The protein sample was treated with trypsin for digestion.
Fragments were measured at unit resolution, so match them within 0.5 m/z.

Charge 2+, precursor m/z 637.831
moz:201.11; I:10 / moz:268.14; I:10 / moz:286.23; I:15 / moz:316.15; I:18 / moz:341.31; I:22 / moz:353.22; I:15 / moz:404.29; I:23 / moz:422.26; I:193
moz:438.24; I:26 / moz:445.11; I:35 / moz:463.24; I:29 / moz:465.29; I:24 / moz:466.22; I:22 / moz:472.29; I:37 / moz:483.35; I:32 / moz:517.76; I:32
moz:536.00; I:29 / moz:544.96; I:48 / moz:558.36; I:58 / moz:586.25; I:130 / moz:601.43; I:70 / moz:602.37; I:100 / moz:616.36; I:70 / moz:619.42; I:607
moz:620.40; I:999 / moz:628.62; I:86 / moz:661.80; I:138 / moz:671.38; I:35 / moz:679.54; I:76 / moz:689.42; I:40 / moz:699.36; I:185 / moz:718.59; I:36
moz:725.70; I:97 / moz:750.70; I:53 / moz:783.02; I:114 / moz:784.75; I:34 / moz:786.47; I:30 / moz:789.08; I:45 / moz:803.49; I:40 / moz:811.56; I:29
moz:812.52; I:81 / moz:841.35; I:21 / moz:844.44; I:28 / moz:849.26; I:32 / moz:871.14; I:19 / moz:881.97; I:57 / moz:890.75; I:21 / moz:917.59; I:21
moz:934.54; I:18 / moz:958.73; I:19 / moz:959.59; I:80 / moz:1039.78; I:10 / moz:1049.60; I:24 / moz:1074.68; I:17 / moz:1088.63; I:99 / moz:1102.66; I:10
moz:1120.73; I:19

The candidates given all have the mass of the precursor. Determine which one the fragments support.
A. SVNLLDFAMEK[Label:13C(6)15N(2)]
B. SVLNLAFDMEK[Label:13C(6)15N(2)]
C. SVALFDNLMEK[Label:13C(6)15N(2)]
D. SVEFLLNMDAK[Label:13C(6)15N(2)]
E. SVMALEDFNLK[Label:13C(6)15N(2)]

Option D. b and y ions with a match: 4 for A, 3 for B, 3 for C, 15 for D and 4 for E.

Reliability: 99%
Matched peaks: 341.31 = y3; 463.24 = b4; 472.29 = y4; 544.96 = y9 2+; 558.36 = b5-H2O; 586.25 = y5; 628.62 = precursor-H2O 2+; 671.38 = b6-H2O; 689.42 = b6; 699.36 = y6; 786.47 = b7-NH3; 803.49 = b7; 812.52 = y7; 917.59 = b8-NH3; 934.54 = b8; 959.59 = y8; 1049.60 = b9; 1088.63 = y9